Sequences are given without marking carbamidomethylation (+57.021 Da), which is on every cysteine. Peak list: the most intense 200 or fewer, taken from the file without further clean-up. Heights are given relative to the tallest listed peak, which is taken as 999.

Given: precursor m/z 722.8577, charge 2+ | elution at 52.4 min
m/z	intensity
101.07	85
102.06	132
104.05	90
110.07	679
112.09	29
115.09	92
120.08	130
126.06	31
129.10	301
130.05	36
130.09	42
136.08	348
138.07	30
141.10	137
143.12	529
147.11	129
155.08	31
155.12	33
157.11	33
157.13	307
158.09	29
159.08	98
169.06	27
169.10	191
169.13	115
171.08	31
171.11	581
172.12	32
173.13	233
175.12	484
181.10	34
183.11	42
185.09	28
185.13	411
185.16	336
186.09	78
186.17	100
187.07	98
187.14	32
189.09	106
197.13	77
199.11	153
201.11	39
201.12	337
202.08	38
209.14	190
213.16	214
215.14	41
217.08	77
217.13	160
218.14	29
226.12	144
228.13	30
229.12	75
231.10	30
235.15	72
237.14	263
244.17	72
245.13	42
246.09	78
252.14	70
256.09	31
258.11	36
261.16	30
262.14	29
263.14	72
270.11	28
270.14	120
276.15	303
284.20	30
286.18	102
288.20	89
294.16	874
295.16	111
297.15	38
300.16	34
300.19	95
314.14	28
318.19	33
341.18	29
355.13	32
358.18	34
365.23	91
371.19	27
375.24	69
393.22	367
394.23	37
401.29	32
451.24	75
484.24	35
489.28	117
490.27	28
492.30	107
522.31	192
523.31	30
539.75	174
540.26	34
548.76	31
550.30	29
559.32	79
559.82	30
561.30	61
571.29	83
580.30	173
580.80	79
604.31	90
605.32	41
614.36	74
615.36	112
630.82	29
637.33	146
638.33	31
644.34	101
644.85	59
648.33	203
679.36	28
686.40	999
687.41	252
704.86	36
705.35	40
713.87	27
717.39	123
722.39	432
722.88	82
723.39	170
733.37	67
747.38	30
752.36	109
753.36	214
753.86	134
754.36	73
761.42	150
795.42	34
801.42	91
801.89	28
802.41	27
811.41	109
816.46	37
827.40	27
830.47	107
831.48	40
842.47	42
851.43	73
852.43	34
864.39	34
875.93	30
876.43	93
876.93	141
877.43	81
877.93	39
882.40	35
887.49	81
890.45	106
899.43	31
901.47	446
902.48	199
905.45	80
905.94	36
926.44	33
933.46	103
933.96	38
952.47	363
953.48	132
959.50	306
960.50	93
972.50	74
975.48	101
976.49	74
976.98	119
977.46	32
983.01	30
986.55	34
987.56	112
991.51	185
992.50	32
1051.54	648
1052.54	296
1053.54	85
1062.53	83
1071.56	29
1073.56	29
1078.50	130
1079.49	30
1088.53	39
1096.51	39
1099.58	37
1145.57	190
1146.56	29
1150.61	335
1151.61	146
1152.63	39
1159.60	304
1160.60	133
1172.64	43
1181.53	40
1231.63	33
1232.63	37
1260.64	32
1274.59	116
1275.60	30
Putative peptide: AVEGEGTDPGMLLR
Match probability: 99%
Chemical formula: C60H101N17O22S
Theoretical neutral mass: 1443.7028 Da
Precursor mass error: -1.3 ppm
Share of listed intensity explained: 18%
Bond coverage: 9 of 13
From protein: Polyhydroxyalkanoic acid system protein (MXAN_4137, Q1D4W1)
Protein positions: 64-77
Species: Myxococcus xanthus
Observed mass: 1443.701 Da
Fragment matches: 102.06 (immonium E), 104.05 (immonium M), 112.09 (immonium R-NH3), 143.12 (a2), 157.11 (y1-H2O), 158.09 (y1-NH3), 171.11 (b2), 172.12 (b2 13C), 175.12 (y1), 288.20 (y2), 300.16 (b3), 401.29 (y3), 686.40 (y6), 687.41 (y6 13C), 801.42 (y7), 959.50 (y9), 960.50 (y9 13C), 1088.53 (y10), 1145.57 (y11), 1274.59 (y12), 1275.60 (y12 13C)

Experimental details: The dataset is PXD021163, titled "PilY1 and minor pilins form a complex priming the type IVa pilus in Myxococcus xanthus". Taxon: Myxococcus xanthus DK 1622. Conditions of this sample: strain: DK1622 derivative. Proteins were cut into peptides with trypsin. Which instrument? Q Exactive.